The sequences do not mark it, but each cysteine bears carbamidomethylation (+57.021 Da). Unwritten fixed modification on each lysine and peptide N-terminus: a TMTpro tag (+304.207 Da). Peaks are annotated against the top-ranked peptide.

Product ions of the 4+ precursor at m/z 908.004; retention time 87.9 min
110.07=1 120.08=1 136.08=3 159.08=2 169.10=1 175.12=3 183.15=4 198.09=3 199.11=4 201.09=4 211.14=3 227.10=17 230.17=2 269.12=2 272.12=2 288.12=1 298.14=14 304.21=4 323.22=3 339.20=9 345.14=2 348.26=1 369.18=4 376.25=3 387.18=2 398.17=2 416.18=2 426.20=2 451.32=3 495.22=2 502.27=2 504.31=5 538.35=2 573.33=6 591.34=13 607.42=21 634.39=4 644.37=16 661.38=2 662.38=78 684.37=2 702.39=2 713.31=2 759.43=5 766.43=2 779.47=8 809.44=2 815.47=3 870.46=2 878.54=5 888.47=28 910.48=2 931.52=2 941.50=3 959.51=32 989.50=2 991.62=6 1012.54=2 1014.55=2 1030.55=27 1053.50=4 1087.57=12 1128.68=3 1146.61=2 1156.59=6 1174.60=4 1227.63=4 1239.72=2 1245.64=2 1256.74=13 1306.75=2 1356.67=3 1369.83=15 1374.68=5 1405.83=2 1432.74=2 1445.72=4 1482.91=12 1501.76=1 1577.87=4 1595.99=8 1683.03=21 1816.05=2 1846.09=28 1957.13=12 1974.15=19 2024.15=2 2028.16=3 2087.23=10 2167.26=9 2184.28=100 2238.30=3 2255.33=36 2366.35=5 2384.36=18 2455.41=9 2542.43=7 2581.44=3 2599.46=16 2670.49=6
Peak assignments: [(175.12, "y1 +R"), (607.42, "y2 +K"), (304.21, "y2^2+"), (779.47, "y4 +GD"), (878.54, "y5 +V"), (991.62, "y6 +L"), (1128.68, "y7 +H"), (1256.74, "y8 +Q"), (1369.83, "y9 +L"), (1482.91, "y10 +L"), (1595.99, "y11 +L"), (1683.03, "y12 +S"), (1846.09, "y13 +Y"), (1974.15, "y14 +Q"), (2087.23, "y15 +L"), (2184.28, "y16 +P"), (2255.33, "y17 +A"), (2384.36, "y18 +E"), (2455.41, "y19 +A"), (2542.43, "y20 +S"), (2599.46, "y21 +G"), (2670.49, "y22 +A"), (376.25, "b1 +A"), (504.31, "b3 +GA"), (591.34, "b4 +S"), (662.38, "b5 +A"), (759.43, "b6 +P"), (888.47, "b7 +E"), (959.51, "b8 +A"), (1030.55, "b9 +A"), (1087.57, "b10 +G"), (1174.60, "b11 +S"), (1245.64, "b12 +A"), (1374.68, "b13 +E"), (1445.72, "b14 +A"), (1239.72, "y8-NH3"), (1957.13, "y14-NH3"), (2167.26, "y16-NH3"), (2238.30, "y17-NH3"), (2366.35, "y18-H2O"), (2581.44, "y21-H2O"), (573.33, "b4-H2O"), (644.37, "b5-H2O"), (870.46, "b7-H2O"), (941.50, "b8-H2O"), (1012.54, "b9-H2O"), (1156.59, "b11-H2O"), (1227.63, "b12-H2O"), (1356.67, "b13-H2O"), (348.26, "a1"), (634.39, "a5"), (931.52, "a8"), (1146.61, "a11"), (159.08, "int. AS"), (169.10, "int. AP"), (183.15, "int. PL-CO"), (199.11, "int. PE-CO"), (201.09, "int. EA"), (211.14, "int. PL"), (227.10, "int. PE"), (272.12, "int. EAA"), (288.12, "int. SAE"), (298.14, "int. APE"), (339.20, "int. PLQ"), (345.14, "int. GSAE"), (369.18, "int. APEA"), (426.20, "int. PEAAG"), (502.27, "int. PLQY"), (702.39, "int. PLQYSL"), (110.07, "imm H"), (136.08, "imm Y")]
Match: AGASAPEAAGSAEAPLQYSLLLQHLVGDKR (very strong, 99%)
Modifications: only the fixed ones
Molecular formula: C148[13C]14H264N40[15N]4O49
Theoretical neutral mass: 3627.9870 Da
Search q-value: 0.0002
Protein match: Mitochondrial import inner membrane translocase subunit Tim22 (Timm22, Q9JKW1)
Neutral mass: 3627.987 Da
Order taken from the database: G2-A3, G27-D28

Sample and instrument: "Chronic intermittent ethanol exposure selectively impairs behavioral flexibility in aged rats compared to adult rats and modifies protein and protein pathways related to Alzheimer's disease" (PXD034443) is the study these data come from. The sample analysed here came from Rattus norvegicus. Protease used: trypsin. Mass spectrometer used: Q Exactive HF.